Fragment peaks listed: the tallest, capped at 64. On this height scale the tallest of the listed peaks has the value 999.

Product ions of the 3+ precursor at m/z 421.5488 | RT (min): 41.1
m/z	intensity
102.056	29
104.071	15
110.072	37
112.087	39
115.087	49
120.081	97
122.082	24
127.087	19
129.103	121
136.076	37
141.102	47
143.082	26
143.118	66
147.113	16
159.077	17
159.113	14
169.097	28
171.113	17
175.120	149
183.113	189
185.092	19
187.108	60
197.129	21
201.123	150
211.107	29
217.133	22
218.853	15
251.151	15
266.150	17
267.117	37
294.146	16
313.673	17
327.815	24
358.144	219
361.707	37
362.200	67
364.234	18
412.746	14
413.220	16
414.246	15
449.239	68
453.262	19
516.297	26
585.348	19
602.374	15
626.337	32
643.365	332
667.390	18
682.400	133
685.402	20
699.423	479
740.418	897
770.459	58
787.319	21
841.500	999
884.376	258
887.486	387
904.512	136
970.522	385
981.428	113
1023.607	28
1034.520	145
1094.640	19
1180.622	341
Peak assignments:
| m/z | ion |
|---|---|
| 740.418 | y7 |
| 887.486 | y8 |
| 970.522 | y9-CH4SO |
| 643.365 | y6 |
| 358.144 | b3-H2O |
| 201.123 | a2 |
| 175.120 | y1 |
| 1034.520 | y9 |
| 120.081 | imm. F |
| 362.200 | y7-NH3++ |
| 112.087 | imm. R-NH3 |
| 361.707 | y7-H2O++ |
| 626.337 | y6-NH3 |
| 211.107 | b2-H2O |
| 102.056 | a1 |
| 313.673 | y6-NH3++ |
Call: EVM[Oxidation]FPPGTRGR
Estimated probability: 0.98
Modifications: oxidation on M3; Theoretical neutral mass: 1261.6237 Da; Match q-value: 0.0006; Protein's organism: Homo sapiens; Precursor neutral mass: 1261.625 Da; Residues the ladder does not order: E1-V2, P6-G10

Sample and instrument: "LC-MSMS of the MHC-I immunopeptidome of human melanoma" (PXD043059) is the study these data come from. Biological source: Homo sapiens. Conditions of this sample: extract: MHC class I immunoprecipitated peptides. Digestion enzyme: none used. Measurements were performed with orbitrap as the instrument.